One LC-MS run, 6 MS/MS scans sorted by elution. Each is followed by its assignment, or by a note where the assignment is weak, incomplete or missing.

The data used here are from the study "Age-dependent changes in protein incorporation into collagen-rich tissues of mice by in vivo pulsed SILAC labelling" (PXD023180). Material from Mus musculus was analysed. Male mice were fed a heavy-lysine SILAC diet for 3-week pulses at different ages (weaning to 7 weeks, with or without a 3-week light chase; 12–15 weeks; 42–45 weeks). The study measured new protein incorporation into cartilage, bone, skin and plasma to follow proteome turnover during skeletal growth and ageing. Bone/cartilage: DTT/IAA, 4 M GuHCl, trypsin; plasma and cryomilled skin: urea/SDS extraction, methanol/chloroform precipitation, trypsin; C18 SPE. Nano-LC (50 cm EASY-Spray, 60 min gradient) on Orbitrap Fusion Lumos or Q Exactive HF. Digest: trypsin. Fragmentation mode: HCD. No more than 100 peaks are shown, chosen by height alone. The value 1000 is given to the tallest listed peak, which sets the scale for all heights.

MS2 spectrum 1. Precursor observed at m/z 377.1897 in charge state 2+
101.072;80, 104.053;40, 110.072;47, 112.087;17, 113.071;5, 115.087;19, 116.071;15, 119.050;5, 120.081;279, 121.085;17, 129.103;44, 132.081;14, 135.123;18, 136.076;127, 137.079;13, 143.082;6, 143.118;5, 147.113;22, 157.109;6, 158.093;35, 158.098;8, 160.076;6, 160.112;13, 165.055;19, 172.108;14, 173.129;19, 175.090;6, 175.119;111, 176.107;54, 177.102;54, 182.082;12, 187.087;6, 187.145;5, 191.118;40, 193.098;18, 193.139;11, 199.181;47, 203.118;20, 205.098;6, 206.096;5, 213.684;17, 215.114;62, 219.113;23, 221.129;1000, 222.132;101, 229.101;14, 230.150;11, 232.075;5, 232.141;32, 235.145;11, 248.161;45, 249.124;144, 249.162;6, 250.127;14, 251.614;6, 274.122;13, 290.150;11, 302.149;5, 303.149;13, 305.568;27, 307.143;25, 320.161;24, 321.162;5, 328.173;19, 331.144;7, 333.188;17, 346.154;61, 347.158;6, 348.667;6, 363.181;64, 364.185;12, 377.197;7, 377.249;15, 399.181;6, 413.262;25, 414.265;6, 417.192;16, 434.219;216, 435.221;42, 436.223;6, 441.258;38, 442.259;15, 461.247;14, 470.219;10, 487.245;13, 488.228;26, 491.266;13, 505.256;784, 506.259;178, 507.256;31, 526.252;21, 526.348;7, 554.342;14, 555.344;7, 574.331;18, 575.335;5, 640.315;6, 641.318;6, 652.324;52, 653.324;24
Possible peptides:
1. TFAAMGR [99%]
Molecular formula: C32H52N10O9S
Share of listed intensity explained: 74%
Precursor neutral mass: 752.365 Da
Specificity: one end was not made by the enzyme
Peak identities:
104.053	imm. M
112.087	imm. R-NH3
115.087	internal AA-CO
120.081	imm. F
121.085	imm. F isotope
143.082	internal AA
157.109	y1-H2O
158.093	y1-NH3
175.119	y1
191.118	internal FA-CO
215.114	y2-NH3
219.113	internal FA
221.129	a2
222.132	a2 isotope
232.141	y2
249.124	b2
250.127	b2 isotope
274.122	internal AAM
290.150	internal FAA
302.149	b3-H2O
320.161	b3
321.162	b3 isotope
331.144	internal AAMG
346.154	y3-NH3
347.158	y3-NH3 isotope
363.181	y3
364.185	y3 isotope
417.192	y4-NH3
434.219	y4
435.221	y4 isotope
436.223	y4 2nd isotope
488.228	y5-NH3
505.256	y5
506.259	y5 isotope
652.324	y6
653.324	y6 isotope

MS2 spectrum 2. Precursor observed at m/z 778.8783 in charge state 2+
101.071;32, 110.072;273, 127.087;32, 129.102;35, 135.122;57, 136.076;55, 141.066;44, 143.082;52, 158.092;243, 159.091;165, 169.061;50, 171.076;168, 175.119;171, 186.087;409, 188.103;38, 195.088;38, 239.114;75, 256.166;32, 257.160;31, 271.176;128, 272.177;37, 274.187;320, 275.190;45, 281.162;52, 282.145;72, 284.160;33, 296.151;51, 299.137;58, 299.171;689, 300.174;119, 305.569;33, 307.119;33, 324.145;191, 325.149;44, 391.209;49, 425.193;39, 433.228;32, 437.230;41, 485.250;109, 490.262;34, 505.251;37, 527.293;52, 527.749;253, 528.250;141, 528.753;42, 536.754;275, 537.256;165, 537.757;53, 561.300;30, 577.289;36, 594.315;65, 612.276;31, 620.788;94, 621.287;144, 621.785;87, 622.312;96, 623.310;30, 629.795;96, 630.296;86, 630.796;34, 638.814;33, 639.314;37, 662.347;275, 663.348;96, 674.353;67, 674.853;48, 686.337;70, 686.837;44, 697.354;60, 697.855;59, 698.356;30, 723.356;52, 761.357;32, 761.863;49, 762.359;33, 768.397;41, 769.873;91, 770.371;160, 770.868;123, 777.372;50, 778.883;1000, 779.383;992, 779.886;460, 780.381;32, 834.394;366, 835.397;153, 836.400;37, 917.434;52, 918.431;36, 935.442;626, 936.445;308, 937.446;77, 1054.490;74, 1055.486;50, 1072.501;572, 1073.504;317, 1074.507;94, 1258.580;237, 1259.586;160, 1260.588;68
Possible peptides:
1. NALWHTGDTASQ[Deamidated]VR [99%]
Molecular formula: C66H101N21O23
Share of listed intensity explained: 68%
Precursor neutral mass: 1555.742 Da
Peak identities:
110.072	imm. H
158.092	a2
159.091	imm. W
169.061	b2-NH3
175.119	y1
186.087	b2
239.114	internal HT
257.160	y2-NH3
271.176	a3
272.177	a3 isotope
274.187	y2
275.190	y2 isotope
281.162	b3-H2O
282.145	b3-NH3
296.151	internal WH-CO
299.171	b3
300.174	b3 isotope
324.145	internal WH
325.149	internal WH isotope
425.193	internal WHT
437.230	internal LWH
485.250	b4
490.262	y4
527.749	y10-H2O++
528.250	y10-H2O++ isotope
528.753	y10-H2O++ 2nd isotope
536.754	y10++
537.256	y10++ isotope
537.757	y10++ 2nd isotope
561.300	y5
594.315	a5
620.788	y11-H2O++
622.312	b5
623.310	b5 isotope
629.795	y11++
630.296	y11++ isotope
630.796	y11++ 2nd isotope
662.347	y6
663.348	y6 isotope
686.337	y12++
686.837	y12++ isotope
723.356	b6
769.873	precursor-H2O++
770.371	precursor-H2O++ isotope
770.868	precursor-H2O++ 2nd isotope
834.394	y8
835.397	y8 isotope
836.400	y8 2nd isotope
917.434	y9-H2O
918.431	y9-H2O isotope
935.442	y9
936.445	y9 isotope
937.446	y9 2nd isotope
1054.490	y10-H2O
1055.486	y10-H2O isotope
1072.501	y10
1073.504	y10 isotope
1074.507	y10 2nd isotope
1258.580	y11
1259.586	y11 isotope
1260.588	y11 2nd isotope

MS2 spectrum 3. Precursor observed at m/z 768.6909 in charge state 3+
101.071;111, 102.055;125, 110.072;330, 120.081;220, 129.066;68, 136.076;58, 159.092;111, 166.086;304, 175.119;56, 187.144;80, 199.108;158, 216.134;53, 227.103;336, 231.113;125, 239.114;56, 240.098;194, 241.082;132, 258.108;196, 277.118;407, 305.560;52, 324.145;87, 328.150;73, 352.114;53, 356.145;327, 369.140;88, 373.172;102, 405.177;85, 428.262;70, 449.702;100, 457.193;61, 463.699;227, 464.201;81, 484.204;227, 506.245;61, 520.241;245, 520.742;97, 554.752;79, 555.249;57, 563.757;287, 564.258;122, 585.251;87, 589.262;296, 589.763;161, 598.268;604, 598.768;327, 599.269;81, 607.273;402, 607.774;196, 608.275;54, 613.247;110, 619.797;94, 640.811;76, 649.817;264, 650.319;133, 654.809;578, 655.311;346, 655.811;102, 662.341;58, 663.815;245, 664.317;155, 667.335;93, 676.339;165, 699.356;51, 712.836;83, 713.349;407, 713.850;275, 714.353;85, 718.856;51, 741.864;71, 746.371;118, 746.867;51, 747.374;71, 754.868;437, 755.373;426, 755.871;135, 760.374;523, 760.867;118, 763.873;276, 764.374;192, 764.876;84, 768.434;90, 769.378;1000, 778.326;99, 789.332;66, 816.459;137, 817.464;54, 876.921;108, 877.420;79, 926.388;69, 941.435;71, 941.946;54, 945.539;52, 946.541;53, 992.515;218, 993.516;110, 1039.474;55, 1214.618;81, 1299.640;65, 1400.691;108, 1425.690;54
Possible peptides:
1. C[Carbamidomethyl]REQQSHLSSIVTPEEQEF [99%]
Molecular formula: C96H150N28O36S
Share of listed intensity explained: 64%
From protein: Aggrecan core protein (Acan, Q61282)
Position in protein: 1950-1968
Organism: Mus musculus
Precursor neutral mass: 2303.051 Da
Specificity: one end was not made by the enzyme
Peak identities:
101.071	imm. Q
102.055	imm. E
110.072	imm. H
120.081	imm. F
166.086	y1
199.108	internal TP
227.103	internal PE
240.098	internal EQ-H2O
258.108	internal EQ
277.118	y2-H2O
328.150	internal TPE
356.145	internal PEE
405.177	y3-H2O
457.193	internal TPEE
463.699	b7++
464.201	b7++ isotope
484.204	internal PEEQ
520.241	b8++
520.742	b8++ isotope
554.752	b9-H2O++
555.249	b9-H2O++ isotope
563.757	b9++
564.258	b9++ isotope
598.268	b10-H2O++
598.768	b10-H2O++ isotope
599.269	b10-H2O++ 2nd isotope
607.273	b10++
607.774	b10++ isotope
608.275	b10++ 2nd isotope
613.247	internal PEEQE
654.809	b11-H2O++
655.311	b11-H2O++ isotope
655.811	b11-H2O++ 2nd isotope
663.815	b11++
664.317	b11++ isotope
713.349	b12++
713.850	b12++ isotope
714.353	b12++ 2nd isotope
754.868	b13-H2O++
755.373	b13-H2O++ isotope
755.871	b13-H2O++ 2nd isotope
763.873	b13++
764.374	b13++ isotope
764.876	b13++ 2nd isotope
778.326	y6
789.332	b6
876.921	b15++
877.420	b15++ isotope
926.388	b7
941.435	b16++
1039.474	b8
1425.690	b12

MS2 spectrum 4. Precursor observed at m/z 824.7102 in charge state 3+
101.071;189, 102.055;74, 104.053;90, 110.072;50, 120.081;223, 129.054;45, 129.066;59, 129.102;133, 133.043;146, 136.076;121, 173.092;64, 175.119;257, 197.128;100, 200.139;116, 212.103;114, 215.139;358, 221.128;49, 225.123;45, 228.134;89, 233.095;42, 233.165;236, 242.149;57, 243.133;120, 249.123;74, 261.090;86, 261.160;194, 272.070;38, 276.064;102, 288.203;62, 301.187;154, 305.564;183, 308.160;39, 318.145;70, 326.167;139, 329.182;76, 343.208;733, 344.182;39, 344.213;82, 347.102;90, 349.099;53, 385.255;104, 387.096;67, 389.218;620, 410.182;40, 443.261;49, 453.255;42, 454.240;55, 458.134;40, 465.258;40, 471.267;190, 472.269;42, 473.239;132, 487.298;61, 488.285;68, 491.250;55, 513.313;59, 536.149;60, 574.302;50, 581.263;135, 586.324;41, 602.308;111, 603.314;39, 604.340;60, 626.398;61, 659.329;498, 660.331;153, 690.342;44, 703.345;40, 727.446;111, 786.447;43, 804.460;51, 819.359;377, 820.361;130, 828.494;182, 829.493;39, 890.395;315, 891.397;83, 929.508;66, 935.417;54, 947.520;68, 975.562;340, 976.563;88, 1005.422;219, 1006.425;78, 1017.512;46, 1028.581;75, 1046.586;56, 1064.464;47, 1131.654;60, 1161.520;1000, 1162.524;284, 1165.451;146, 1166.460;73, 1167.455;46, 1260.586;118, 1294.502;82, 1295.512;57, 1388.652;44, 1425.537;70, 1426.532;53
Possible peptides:
1. EITFLKNTVMEC[Carbamidomethyl]DAC[Carbamidomethyl]GMQPAR picked at isotope +1 [99%]
Molecular formula: C102H167N29O34S4
Share of listed intensity explained: 57%
Precursor neutral mass: 2471.109 Da (M+1 peak)
Peak identities:
101.071	imm. Q
102.055	a1
104.053	imm. M
120.081	imm. F
133.043	imm. C(cam)
175.119	y1
215.139	a2
221.128	internal TF-CO
225.123	b2-H2O
233.095	internal ME-CO
233.165	internal FL-CO
243.133	b2
249.123	internal TF
261.090	internal ME
261.160	internal FL
276.064	internal C[Carbamidomethyl]D
326.167	b3-H2O
343.208	y3
344.182	b3
344.213	y3 isotope
347.102	internal C[Carbamidomethyl]DA
349.099	internal C[Carbamidomethyl]GM
410.182	y7++
443.261	internal KNTV
453.255	y4-H2O
454.240	y4-NH3
465.258	b8-H2O++
471.267	y4
472.269	y4 isotope
473.239	b4-H2O
491.250	b4
536.149	internal MEC[Carbamidomethyl]D
586.324	b5-H2O
602.308	y5
603.314	y5 isotope
604.340	b5
659.329	y6
660.331	y6 isotope
819.359	y7
820.361	y7 isotope
890.395	y8
891.397	y8 isotope
929.508	b8-H2O
935.417	b16++
947.520	b8
1005.422	y9
1006.425	y9 isotope
1028.581	b9-H2O
1046.586	b9
1165.451	y10
1166.460	y10 isotope
1167.455	y10 2nd isotope
1294.502	y11
1295.512	y11 isotope
1425.537	y12
1426.532	y12 isotope

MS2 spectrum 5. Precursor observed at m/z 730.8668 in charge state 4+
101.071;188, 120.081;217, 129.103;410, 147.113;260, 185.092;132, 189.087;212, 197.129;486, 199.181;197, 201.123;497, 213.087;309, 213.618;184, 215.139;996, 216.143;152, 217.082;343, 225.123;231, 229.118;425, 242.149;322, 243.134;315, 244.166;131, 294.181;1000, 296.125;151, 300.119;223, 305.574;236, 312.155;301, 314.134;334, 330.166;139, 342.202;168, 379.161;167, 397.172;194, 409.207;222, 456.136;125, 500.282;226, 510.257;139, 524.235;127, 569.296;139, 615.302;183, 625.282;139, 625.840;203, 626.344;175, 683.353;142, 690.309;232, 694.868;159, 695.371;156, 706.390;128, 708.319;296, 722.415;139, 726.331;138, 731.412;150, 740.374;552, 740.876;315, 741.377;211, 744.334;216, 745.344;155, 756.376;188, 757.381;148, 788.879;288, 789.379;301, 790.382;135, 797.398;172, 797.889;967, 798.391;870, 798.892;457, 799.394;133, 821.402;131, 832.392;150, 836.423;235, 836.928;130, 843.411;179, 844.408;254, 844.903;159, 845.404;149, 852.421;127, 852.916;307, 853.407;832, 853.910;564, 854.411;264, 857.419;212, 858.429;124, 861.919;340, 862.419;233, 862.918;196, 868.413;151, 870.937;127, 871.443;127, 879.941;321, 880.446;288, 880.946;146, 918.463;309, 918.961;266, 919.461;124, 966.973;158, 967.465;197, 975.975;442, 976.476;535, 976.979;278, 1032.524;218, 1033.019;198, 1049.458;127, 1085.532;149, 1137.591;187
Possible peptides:
1. EISPDTTLLDLQN[Deamidated]NDISELRKDDFK [90%]
2. EISPDTTLLDLQ[Deamidated]NNDISELRKDDFK [5%]
These differ only in where the modification sits.
Molecular formula: C125H202N32O48
Share of listed intensity explained: 73%
From protein: Biglycan (Bgn, P28653)
Position in protein: 88-112
Organism: Mus musculus
Precursor neutral mass: 2919.438 Da
Peak identities (best match):
101.071	imm. Q
120.081	imm. F
129.103	y1-H2O
147.113	y1
185.092	internal SP
189.087	internal DT-CO
201.123	internal IS
213.087	internal PD
215.139	a2
216.143	a2 isotope
217.082	internal DT
225.123	b2-H2O
229.118	internal LD
242.149	internal LQ
243.134	b2
294.181	y2
296.125	internal PDT-H2O
300.119	internal SPD
312.155	b3-H2O
314.134	internal PDT
330.166	b3
342.202	internal LLD
409.207	y3
524.235	y4
569.296	y9++
625.282	b6-H2O
625.840	y10++
626.344	y10++ isotope
683.353	y11++
726.331	b7-H2O
740.374	y12++
740.876	y12++ isotope
741.377	y12++ 2nd isotope
744.334	b7
745.344	b7 isotope
788.879	y13-H2O++
789.379	y13-H2O++ isotope
797.889	y13++
798.391	y13++ isotope
798.892	y13++ 2nd isotope
799.394	y13++ 3rd isotope
852.916	y14-H2O++
853.407	y14-NH3++
853.910	y14-NH3++ isotope
854.411	y14-NH3++ 2nd isotope
857.419	b8
858.429	b8 isotope
861.919	y14++
862.419	y14++ isotope
862.918	y14++ 2nd isotope
918.463	y15++
918.961	y15++ isotope
919.461	y15++ 2nd isotope
966.973	y16-H2O++
975.975	y16++
976.476	y16++ isotope
976.979	y16++ 2nd isotope
1032.524	y17++
1033.019	y17++ isotope
1085.532	b10
1137.591	y9

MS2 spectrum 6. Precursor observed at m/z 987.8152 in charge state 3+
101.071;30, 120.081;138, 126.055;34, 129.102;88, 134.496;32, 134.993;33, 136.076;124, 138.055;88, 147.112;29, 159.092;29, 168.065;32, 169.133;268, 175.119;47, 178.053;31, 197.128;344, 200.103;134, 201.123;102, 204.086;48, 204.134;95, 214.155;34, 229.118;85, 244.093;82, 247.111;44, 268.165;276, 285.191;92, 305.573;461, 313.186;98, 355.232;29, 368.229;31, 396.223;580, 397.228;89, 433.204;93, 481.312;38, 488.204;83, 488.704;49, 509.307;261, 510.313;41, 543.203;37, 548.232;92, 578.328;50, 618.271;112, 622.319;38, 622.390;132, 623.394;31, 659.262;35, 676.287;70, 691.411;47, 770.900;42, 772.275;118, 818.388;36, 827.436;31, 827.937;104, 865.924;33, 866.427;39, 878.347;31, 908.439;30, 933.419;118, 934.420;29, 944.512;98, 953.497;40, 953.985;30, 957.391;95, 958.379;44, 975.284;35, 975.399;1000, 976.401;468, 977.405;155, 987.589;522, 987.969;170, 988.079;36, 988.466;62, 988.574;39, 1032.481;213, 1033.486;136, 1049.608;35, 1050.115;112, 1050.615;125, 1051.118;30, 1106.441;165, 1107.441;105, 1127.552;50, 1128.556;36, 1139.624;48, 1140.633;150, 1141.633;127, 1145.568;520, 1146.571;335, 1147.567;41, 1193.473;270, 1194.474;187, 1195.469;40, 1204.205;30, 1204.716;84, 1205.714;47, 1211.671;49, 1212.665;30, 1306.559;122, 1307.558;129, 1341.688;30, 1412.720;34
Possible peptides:
1. SGESKESLDVIPVAQLLSMPSDQDNN[Deamidated]GK picked at isotope +2 [80%]
2. SGESKESLDVIPVAQLLSMPSDQDN[Deamidated]NGK picked at isotope +2 [5%]
From protein: Osteopontin (Spp1, P10923)
Position in protein: 180-207
Organism: Mus musculus
Precursor neutral mass: 2960.424 Da (M+2 peak)
Peak identities (best match):
101.071	imm. Q
129.102	y1-H2O
147.112	y1
204.134	y2
268.165	internal PVA
313.186	internal AQL
355.232	internal QLL
396.223	internal PVAQ
397.228	internal PVAQ isotope
433.204	y4
488.204	y9++
488.704	y9++ isotope
509.307	internal PVAQL
510.313	internal PVAQL isotope
543.203	internal PSDQD
548.232	y5
618.271	b6
622.390	internal PVAQLL
623.394	internal PVAQLL isotope
659.262	y6-NH3
676.287	y6
770.900	b15++
818.388	b8
827.436	b16++
827.937	b16++ isotope
878.347	y8
933.419	b9
934.420	b9 isotope
957.391	y9-H2O
958.379	y9-NH3
975.399	y9
976.401	y9 isotope
977.405	y9 2nd isotope
1032.481	b10
1033.486	b10 isotope
1106.441	y10
1107.441	y10 isotope
1127.552	b11-H2O
1128.556	b11-H2O isotope
1145.568	b11
1146.571	b11 isotope
1147.567	b11 2nd isotope
1193.473	y11
1194.474	y11 isotope
1195.469	y11 2nd isotope
1306.559	y12
1307.558	y12 isotope
1341.688	b13
1412.720	b14